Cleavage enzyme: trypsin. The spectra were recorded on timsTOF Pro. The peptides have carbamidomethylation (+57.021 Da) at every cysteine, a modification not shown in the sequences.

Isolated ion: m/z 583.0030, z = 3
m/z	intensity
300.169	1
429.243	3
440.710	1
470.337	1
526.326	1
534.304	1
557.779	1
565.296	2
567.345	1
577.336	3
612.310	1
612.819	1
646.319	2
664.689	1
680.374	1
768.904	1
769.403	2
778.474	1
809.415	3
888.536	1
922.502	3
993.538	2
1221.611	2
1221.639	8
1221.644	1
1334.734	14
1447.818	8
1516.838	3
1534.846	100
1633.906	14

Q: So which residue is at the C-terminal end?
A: R, that is, arginine.

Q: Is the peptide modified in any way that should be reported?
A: No, there is none to report.

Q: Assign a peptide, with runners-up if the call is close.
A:
  LVSLLDLALEKDYVR - confident

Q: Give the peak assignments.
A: precursor-17(3+) = 577.34; y5 = 680.37; y6 = 809.42; y7 = 922.50; y8 = 993.54; y10 = 1221.64; y11 = 1334.73; y12 = 1447.82; y13-18 = 1516.84; y13 = 1534.85; y14 = 1633.91

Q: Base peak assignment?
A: m/z: 1534.846 | Ion: y13 | Description: the last 13 residues (SLLDLALEKDYVR), charge 1+

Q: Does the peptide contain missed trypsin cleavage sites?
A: Cleavage was missed after K11, for a total of 1.

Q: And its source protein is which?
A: Alpha-amylase (LOC539383, F1MP21), residues 177 to 191 (shared; other genes: 1).

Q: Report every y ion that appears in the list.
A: y5, y6, y7, y8, y10, y11, y12, y13 and y14.